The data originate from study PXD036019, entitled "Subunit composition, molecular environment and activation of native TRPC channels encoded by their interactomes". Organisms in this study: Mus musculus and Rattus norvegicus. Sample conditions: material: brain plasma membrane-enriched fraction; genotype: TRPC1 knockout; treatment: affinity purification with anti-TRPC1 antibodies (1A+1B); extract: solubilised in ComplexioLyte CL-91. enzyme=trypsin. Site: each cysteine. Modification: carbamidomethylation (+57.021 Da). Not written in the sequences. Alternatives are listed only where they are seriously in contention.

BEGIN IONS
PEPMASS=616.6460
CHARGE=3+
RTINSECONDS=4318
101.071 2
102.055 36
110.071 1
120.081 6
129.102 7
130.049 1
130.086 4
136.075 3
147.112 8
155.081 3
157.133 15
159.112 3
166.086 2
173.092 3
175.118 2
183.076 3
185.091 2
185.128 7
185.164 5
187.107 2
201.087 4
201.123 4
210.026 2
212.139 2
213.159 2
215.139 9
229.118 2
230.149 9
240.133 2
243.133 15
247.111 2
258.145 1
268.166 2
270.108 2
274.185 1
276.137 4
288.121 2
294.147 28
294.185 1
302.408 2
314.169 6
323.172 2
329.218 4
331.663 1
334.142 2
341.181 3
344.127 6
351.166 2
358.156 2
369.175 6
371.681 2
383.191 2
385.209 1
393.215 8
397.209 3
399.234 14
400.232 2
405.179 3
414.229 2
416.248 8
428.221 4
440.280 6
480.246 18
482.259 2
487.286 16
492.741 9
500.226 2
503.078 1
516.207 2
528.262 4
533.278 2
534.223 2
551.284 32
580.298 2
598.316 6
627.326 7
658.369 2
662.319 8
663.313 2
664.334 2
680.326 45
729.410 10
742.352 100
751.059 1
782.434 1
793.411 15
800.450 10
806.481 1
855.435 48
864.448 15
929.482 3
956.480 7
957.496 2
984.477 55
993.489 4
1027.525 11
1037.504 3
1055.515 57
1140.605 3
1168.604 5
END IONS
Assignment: (fo)-TIRPMDIEAIEASVM(ox)K
Reliability: uncertain
Not ruled out: T(fo)IRPMDIEAIEASVM(ox)K (outside chance)
Assignments, taking the likeliest candidate:
102.055  a1
129.102  y1-H2O
130.049  b1
130.086  y1-NH3
147.112  y1
157.133  AI-CO internal
159.112  SV-CO internal
173.092  EA-CO internal
183.076  EA-H2O internal
185.128  AI internal
187.107  SV internal
201.087  EA internal
201.123  DI-CO internal
215.139  a2
229.118  DI internal
230.149  y2-CH4SO
240.133  b4-NH3^2+
243.133  b2
247.111  VM(ox) internal
258.145  ASV internal
270.108  EAS-H2O internal
276.137  y2-H2O
288.121  EAS internal
294.147  y2
314.169  b5^2+
329.218  y3-CH4SO
331.663  y6-H2O^2+
334.142  SVM(ox) internal
344.127  PMD internal
358.156  DIE internal
371.681  b6^2+
385.209  AIEA internal
393.215  y3
397.209  y7^2+
399.234  b3
400.232  b3 isotope
405.179  ASVM(ox) internal
416.248  y4-CH4SO
428.221  b7^2+
480.246  y4
487.286  y5-CH4SO
492.741  b8^2+
500.226  RPMD internal
528.262  b9^2+
533.278  y5-H2O
551.284  y5
627.326  b5
662.319  y6-H2O
663.313  y6-H2O isotope
680.326  y6
729.410  y7-CH4SO
742.352  b6
793.411  y7
800.450  y8-CH4SO
855.435  b7
864.448  y8
929.482  y9-CH4SO
956.480  a8
957.496  a8 isotope
984.477  b8
993.489  y9
1027.525  a9
1037.504  b9-H2O
1055.515  b9
1140.605  a10
1168.604  b10